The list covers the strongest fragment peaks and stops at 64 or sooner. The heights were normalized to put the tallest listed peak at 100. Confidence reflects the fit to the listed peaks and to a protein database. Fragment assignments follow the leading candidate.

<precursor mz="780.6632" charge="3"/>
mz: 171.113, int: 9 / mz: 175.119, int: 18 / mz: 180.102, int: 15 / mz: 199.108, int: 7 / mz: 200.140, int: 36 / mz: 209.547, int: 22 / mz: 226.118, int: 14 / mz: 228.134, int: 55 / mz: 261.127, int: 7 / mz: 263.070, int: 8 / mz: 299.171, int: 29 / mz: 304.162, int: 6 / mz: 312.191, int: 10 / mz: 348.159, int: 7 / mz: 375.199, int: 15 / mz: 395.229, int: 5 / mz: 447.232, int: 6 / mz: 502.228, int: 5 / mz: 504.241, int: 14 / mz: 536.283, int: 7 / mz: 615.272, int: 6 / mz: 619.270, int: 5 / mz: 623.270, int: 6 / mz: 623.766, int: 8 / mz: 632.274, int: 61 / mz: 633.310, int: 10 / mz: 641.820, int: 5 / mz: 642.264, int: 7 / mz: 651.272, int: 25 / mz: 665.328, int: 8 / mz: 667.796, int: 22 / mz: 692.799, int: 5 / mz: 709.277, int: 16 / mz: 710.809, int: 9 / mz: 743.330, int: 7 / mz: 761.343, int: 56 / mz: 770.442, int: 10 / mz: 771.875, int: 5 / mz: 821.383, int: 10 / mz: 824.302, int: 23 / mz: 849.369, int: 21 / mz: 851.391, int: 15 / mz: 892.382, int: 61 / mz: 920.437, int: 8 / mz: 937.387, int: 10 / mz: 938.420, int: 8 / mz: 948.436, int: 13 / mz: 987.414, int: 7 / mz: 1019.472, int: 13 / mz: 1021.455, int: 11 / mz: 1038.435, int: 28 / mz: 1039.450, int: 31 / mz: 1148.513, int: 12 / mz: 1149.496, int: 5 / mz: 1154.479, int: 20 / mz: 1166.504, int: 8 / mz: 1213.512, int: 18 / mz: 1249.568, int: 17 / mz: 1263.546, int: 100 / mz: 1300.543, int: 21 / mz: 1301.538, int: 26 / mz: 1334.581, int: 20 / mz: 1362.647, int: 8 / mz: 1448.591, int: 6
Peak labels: {"175.119": "y1 +R", "304.162": "y2 +E", "375.199": "y3 +A", "504.241": "y4 +E", "761.343": "y6 +EQ", "892.382": "y7 +M", "1154.479": "y9 +DF", "171.113": "b2 +LG", "536.283": "b5 +EVH", "665.328": "b6 +E", "851.391": "b8 +GE", "938.420": "b9 +S", "1301.538": "b12 +TM(ox)D", "651.272": "b12 2+", "1448.591": "b13 +F", "615.272": "y5-NH3", "743.330": "y6-H2O", "1021.455": "b10-H2O", "642.264": "b12-H2O 2+"}
Suggested sequence: LGEVHEGESTM(ox)DFMEQEAER (very strong)
Modifications: oxidation on M11
Mass error: -0.2 ppm
Likely also present: LM(ox)SPESYDQFGDR [z=2] - b2 261.127, b3 348.159, y8 987.414, y10 1213.512, y11 1300.543

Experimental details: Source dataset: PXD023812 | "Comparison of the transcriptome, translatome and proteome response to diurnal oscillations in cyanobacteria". In terms of species, the sample is from Synechocystis sp. PCC 6803 substr. GT-I. Sample details: strain: PCC 6803 substrain GT-I; material: cells; medium: BG-11; setting: turbidostat photobioreactor, artificial day-night light regime, 7% CO2. The proteins underwent trypsin digestion. Fragmentation: HCD; instrument: Q Exactive HF.